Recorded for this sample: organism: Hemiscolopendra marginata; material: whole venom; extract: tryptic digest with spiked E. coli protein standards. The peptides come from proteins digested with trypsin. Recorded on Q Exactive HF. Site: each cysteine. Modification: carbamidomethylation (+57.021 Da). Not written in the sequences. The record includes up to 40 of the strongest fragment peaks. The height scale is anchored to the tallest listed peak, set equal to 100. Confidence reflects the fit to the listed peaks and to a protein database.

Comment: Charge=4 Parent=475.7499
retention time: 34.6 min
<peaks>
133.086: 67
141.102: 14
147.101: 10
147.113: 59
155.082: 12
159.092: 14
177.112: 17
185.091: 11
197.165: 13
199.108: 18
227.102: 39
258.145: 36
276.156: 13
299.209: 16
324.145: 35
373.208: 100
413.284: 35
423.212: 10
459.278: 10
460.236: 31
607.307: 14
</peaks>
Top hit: KIGPQVWHFAEFSPEK
Posterior probability: 90%
Mods: none
Theoretical neutral mass: 1898.9679 Da
Error: +1.4 ppm
Share of listed intensity explained: 73%
Backbone bonds with an ion: 6 of 15
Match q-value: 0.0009
From protein: Venom protein (A0A646QDU8)
Protein positions: 159-174
Fragment ions:
- 147.113: y1
- 276.156: y2
- 373.208: y3
- 460.236: y4
- 607.307: y5
- 299.209: b3
- 258.145: y2-H2O
- 141.102: b3-H2O++
- 155.082: int(GP)
- 185.091: int(SP)
- 199.108: int(PE-CO)
- 227.102: int(PE)
- 324.145: int(WH)
- 423.212: int(VWH)
- 159.092: imm. W